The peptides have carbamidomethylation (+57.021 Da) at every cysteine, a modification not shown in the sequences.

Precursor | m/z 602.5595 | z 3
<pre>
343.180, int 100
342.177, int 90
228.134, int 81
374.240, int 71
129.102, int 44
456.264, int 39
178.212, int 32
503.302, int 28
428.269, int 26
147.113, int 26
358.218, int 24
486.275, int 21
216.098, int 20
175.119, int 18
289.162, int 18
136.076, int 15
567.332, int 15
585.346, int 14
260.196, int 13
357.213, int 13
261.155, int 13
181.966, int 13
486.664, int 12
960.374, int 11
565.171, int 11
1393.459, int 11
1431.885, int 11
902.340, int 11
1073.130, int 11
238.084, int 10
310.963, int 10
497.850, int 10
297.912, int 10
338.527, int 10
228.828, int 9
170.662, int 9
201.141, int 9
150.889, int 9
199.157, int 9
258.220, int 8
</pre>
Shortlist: no peptide assigned
Precursor neutral mass: 1804.657 Da

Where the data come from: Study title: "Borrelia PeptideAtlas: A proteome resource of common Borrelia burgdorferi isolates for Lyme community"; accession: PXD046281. Organism: Borreliella burgdorferi. Recorded for this sample: run type: fraction series; strain: B31-5A4; extract: total proteome, high pH reversed-phase fractionation; fraction: fraction 1.